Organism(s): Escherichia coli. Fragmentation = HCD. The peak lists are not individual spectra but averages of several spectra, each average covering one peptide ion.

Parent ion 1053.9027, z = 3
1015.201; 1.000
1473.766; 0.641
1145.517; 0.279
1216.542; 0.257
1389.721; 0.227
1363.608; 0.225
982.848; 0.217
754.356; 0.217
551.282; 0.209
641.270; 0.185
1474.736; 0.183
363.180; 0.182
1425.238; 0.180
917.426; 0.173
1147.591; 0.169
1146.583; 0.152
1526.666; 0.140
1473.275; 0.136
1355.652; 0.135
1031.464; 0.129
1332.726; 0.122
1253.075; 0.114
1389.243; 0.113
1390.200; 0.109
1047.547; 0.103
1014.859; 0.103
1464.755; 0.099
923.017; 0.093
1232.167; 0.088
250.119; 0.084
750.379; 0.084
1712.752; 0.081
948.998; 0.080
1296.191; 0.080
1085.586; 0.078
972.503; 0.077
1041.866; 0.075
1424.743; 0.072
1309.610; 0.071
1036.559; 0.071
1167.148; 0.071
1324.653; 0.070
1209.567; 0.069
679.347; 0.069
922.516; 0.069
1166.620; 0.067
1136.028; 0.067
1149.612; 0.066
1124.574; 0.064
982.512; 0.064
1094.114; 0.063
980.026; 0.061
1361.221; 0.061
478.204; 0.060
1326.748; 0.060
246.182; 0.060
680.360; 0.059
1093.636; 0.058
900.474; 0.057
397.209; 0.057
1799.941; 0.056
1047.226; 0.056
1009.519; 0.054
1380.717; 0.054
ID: KDGQTTLLDLKLPALDLAEFNIAGAPGYSK 0.90
Mods: none
Formula: C143H231N35O45
Taxon: Escherichia coli
Peak annotations: {"397.21": "y3", "551.28": "y5", "679.35": "y7", "750.38": "y8", "1124.57": "y11", "1324.65": "y13", "972.50": "b9", "1085.59": "b10", "680.36": "y7 13C"}